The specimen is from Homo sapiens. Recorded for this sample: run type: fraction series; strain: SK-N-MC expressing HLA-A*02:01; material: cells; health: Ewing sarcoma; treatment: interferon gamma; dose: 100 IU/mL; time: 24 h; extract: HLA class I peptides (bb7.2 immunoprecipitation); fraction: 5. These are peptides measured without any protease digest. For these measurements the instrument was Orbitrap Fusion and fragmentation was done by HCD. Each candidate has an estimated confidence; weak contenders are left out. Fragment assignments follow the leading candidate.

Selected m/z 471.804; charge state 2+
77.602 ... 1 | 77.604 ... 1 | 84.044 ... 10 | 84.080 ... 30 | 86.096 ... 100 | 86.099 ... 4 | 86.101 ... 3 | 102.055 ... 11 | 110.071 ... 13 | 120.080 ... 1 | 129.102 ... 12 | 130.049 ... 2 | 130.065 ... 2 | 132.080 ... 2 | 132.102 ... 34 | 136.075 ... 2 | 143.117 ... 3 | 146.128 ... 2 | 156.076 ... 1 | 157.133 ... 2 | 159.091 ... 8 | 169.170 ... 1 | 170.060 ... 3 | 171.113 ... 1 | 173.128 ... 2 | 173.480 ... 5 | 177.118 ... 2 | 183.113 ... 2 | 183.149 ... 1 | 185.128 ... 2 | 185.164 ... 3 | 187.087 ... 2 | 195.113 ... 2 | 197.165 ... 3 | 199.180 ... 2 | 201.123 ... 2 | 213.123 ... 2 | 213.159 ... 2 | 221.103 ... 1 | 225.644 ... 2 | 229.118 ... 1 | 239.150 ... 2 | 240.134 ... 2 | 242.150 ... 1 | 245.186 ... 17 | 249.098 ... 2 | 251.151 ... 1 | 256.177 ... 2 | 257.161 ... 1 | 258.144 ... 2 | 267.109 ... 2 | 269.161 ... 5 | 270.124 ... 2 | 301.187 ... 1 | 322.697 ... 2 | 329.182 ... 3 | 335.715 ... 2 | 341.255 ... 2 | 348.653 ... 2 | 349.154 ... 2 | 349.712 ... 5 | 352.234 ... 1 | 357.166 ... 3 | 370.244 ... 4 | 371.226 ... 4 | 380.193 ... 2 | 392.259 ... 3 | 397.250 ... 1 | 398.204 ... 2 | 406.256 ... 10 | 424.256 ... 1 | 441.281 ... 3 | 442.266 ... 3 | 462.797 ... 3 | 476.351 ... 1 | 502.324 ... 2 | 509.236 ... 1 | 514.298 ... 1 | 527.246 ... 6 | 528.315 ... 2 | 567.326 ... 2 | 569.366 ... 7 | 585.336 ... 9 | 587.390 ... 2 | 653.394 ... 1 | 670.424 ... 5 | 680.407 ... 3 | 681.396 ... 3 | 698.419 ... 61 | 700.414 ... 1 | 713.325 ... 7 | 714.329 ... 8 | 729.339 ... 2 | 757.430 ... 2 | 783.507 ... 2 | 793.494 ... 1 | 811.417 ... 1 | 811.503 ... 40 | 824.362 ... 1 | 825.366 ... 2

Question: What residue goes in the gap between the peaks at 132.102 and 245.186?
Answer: The interval measures 113.084 and matches leucine or isoleucine (L/I), residue mass 113.084.

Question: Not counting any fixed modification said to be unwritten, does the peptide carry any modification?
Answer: No, nothing to report.

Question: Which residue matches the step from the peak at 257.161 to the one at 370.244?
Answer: The difference is 113.083, which corresponds to leucine or isoleucine (L/I), residue mass 113.084.

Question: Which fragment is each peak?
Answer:
y1 +L	132.102
y2 +L	245.186
y5 +SGL	502.324
b2 +KQ	257.161
b3 +L	370.244
b4 +A	441.281
b5 +S	528.315
b6 +G	585.336
b7 +L	698.419
b7++	349.712
b8 +L	811.503
b8++	406.256
b2-H2O	239.150
b2-NH3	240.134
b3-H2O	352.234
b4-NH3	424.256
b6-H2O	567.326
b7-H2O	680.407
b7-NH3	681.396
b8-H2O	793.494
b8-H2O++	397.250
a7	670.424
a8	783.507
precursor-H2O++	462.797
GL-CO internal	143.117
LA-CO internal	157.133
GL internal	171.113
LA internal	185.128
QL internal	242.150
SGL internal	258.144
LASG internal	329.182
SGLL internal	371.226
immonium Q-NH3	84.044
immonium K-NH3	84.080
immonium L/I	86.096

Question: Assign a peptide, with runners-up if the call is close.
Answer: KQLASGLLL [near certain]

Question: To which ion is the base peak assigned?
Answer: m/z 86.096 is immonium L/I: the immonium ion of leucine or isoleucine.

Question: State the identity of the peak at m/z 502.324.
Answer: Peak m/z 502.324 -> y5: the last 5 residues (SGLLL), charge 1+.

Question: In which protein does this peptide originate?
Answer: Large ribosomal subunit protein eL6 (RPL6, Q02878), residues 166 to 174.